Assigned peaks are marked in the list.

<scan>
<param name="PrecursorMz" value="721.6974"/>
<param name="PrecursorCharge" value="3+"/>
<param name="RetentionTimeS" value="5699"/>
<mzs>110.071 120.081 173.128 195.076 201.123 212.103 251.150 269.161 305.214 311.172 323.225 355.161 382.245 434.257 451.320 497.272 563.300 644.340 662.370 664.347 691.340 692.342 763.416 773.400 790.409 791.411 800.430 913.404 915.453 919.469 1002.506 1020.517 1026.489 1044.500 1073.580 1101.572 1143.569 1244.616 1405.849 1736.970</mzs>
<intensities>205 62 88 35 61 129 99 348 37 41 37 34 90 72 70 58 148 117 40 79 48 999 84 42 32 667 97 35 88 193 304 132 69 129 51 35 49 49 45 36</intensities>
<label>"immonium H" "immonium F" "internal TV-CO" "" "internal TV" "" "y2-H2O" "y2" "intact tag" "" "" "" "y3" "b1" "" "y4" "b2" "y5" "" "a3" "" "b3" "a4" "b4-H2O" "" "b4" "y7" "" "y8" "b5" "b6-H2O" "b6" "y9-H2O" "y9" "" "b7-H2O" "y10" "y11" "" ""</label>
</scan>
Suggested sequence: (tmtpro)-EEEVQTVEDGVFDIHL (prob. 99%)
Modifications: a TMTpro tag on the N-terminus
Precursor mass error: -0.0 ppm
Cleavages seen: 13 of 15
Order taken from the database: G10-V11, H15-L16

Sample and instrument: Sample: Rattus norvegicus. Sample details: material: hippocampus; time: aged (70 weeks old at start); tmt mix: ethanol gavage and water gavage rats; fraction: 5. Proteolysis was carried out with trypsin. Instrument: Q Exactive HF.